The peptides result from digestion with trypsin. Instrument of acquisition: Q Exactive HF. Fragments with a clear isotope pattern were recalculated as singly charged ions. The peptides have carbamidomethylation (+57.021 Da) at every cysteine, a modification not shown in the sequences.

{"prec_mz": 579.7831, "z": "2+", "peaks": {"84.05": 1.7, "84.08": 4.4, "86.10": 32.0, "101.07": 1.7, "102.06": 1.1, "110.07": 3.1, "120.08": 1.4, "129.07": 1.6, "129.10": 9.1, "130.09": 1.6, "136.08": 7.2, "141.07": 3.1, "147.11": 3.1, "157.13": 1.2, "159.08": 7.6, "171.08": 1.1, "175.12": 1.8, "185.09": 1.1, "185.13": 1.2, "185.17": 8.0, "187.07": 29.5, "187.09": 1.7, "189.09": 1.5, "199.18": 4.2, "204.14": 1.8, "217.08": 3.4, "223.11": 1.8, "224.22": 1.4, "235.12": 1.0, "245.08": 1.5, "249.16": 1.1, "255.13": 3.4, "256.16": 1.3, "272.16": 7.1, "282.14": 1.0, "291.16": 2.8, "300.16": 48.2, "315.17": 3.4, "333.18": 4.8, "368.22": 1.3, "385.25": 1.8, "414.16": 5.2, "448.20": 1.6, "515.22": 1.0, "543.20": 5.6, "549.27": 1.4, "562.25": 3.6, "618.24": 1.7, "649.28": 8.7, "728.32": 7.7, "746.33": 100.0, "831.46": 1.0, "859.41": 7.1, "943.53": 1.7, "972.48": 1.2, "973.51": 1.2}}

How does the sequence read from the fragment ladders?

For the precursor at m/z 579.7831 in charge state 2+, the neutral mass is 1157.552 Da.

With water plus a proton (19.018) as the starting point, the y ladder from the C-terminus reads:
y1 147.11: +128.09 = K
y2 204.14: +57.03 = G
y3 333.18: +129.04 = E
y4 448.20: +115.02 = D
y5 562.25: +114.05 = N
y6 649.28: +87.03 = S
y7 746.33: +97.05 = P
y8 859.41: +113.08 = L/I
Interval from the last y ion to the full peptide (MH+): 299.15 = a gap consistent with L/I + W

b series, read from the N-terminus, starting from a proton (1.007):
b 187.07: +186.06 = a gap consistent with W, or A + D, or E + G
b 300.16: +113.09 = L/I

These steps get as far as (186.06 Da)LLPSNDEGK, leaving the gaps open. Each L may be isoleucine.

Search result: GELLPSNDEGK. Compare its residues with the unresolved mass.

GE accounts for the 186.06 gap (calc. 186.064).
The whole peptide comes to 1157.556 Da, against 1157.552 measured.

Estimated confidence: 0.99
Peak identities: 746.33 y_7, 300.16 b_3, 86.10 immonium L/I, 187.07 b_2, 129.10 y_1-H2O, 649.28 y_6, 728.32 y_7-H2O, 159.08 a_2, 272.16 a_3, 859.41 y_8, 543.20 int. PSNDE, 414.16 int. PSND, 333.18 y_3, 84.08 immonium K-NH3, 562.25 y_5, 315.17 y_3-H2O, 217.08 int. DE-CO, 147.11 y_1, 204.14 y_2, 84.05 immonium E-H2O, 448.20 y_4, 130.09 y_1-NH3, 245.08 int. DE, 102.06 immonium E, 185.09 int. PS, 282.14 b_3-H2O